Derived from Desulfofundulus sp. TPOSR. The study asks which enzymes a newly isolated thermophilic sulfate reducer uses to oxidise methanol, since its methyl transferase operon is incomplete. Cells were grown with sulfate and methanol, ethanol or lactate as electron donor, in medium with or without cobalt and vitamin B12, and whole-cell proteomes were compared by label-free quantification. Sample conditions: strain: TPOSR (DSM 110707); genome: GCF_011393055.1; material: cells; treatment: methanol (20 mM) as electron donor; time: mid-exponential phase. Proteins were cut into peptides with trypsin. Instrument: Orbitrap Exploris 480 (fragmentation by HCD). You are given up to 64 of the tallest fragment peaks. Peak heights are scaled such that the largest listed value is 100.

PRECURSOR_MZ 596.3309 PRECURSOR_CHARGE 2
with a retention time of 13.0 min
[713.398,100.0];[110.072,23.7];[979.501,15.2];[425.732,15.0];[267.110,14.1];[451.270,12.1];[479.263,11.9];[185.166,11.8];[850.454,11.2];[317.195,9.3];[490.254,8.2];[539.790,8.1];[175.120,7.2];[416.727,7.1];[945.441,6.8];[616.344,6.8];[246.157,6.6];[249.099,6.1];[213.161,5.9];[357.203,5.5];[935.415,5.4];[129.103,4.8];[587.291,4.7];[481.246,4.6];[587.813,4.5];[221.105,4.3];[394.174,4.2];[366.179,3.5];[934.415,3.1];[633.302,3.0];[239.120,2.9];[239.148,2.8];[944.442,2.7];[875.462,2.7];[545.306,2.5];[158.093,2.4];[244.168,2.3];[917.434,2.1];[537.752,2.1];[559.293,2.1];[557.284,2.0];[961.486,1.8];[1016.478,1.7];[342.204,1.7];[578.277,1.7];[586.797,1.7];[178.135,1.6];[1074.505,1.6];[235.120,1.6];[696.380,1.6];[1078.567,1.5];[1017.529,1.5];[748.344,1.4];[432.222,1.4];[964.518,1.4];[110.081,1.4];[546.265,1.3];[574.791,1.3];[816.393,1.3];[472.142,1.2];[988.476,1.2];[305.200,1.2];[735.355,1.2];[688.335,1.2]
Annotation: 175.120 y1; 246.157 y2; 317.195 y3; 432.222 y4; 545.306 y5; 616.344 y6; 713.398 y7; 357.203 y7(2+); 850.454 y8; 425.732 y8(2+); 979.501 y9; 490.254 y9(2+); 1078.567 y10; 539.790 y10(2+); 213.161 b2; 342.204 b3; 479.263 b4; 875.462 b8; 158.093 y1-NH3; 416.727 y8-H2O(2+); 961.486 y9-H2O; 481.246 y9-H2O(2+); 185.166 a2; 451.270 a4; 587.813 precursor-NH3(2+); 235.120 int HP; 249.099 int EH-H2O; 267.110 int EH; 366.179 int VEH; 110.072 Imm-H
Peptide candidates: {"IVEHPALDAAR": "99%"}
Modifications: none; Formula: C52H86N16O16; Theoretical neutral mass: 1190.6408 Da; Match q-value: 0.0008; Neutral mass: 1190.647 Da; Order not shown by the fragments: none